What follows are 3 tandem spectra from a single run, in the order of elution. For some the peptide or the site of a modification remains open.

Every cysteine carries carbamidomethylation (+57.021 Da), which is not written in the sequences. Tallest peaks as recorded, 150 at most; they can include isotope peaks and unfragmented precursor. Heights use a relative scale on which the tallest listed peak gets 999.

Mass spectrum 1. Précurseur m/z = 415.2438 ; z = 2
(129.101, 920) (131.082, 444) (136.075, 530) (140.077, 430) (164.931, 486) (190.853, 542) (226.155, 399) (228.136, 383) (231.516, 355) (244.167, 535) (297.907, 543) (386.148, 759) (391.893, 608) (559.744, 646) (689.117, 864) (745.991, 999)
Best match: unassigned
Observed mass: 828.473 Da

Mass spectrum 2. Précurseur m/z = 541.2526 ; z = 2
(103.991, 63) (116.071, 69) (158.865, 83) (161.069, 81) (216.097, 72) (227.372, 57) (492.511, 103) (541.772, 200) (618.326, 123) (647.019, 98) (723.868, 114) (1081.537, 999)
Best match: unknown
Observed mass: 1080.491 Da

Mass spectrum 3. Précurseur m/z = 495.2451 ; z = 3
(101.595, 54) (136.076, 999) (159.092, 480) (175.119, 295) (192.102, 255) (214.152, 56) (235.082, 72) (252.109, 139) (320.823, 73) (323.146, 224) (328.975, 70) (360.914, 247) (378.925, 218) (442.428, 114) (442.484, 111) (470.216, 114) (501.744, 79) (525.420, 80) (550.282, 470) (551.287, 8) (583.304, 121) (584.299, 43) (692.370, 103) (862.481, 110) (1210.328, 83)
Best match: NHAFLYSTPFMR - very strong, 98%
Modifications: none
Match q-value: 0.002
Observed mass: 1482.713 Da
Peak assignments:
imm. Y	136.076
y4	550.282
y1	175.119
b3	323.146
b2	252.109
b5	583.304
b4	470.216
b2-NH3	235.082
y4 isotope	551.287

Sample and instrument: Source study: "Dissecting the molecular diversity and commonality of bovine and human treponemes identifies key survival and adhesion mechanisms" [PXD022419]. Proteolytic enzyme: trypsin. The mass spectrometer used for acquisition was Q Exactive.